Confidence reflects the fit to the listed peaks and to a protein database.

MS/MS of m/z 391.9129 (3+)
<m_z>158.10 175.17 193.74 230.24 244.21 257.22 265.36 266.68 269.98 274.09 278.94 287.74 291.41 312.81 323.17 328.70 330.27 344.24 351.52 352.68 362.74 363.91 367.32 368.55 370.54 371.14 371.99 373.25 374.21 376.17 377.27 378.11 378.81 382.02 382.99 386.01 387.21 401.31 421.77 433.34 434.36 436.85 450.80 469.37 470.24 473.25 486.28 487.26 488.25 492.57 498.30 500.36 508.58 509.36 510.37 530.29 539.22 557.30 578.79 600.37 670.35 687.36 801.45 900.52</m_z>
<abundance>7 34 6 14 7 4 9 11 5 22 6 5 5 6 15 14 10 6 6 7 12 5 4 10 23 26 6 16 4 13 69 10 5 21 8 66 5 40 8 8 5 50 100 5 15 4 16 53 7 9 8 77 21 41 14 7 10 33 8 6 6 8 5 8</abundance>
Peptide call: (+229.16)-RTSINVVR (0.99)
Monoisotopic mass: 1172.7192 Da; Share of listed intensity explained: 46%; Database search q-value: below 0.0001; Species: Rattus norvegicus; Neutral mass: 1172.717 Da
Fragment matches:
y1-NH3 158.10
y1 175.17
b1++ 193.74
y2 274.09
b3++ 287.74
y3 373.25
y3 M+1 374.21
prec-H2O+++ 386.01
b5++ 401.31
b6++ 450.80
b2-NH3 or y4-NH3 470.24
y4 or b2 487.26
b7++ 500.36
b3-NH3 557.30
y5 600.37
b5 801.45
b6 900.52

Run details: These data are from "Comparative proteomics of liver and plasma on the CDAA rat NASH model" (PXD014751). The sample was obtained from Rattus norvegicus. The sample: strain: Han Wistar (RjHan:WI); time: 12 weeks on diet; diet: CDAA and CSAA animals mixed in one TMT plex. Digestion protease: trypsin. Spectra were acquired by CID fragmentation; the instrument was Orbitrap Fusion Lumos. Fragment tolerance: 0.5 m/z.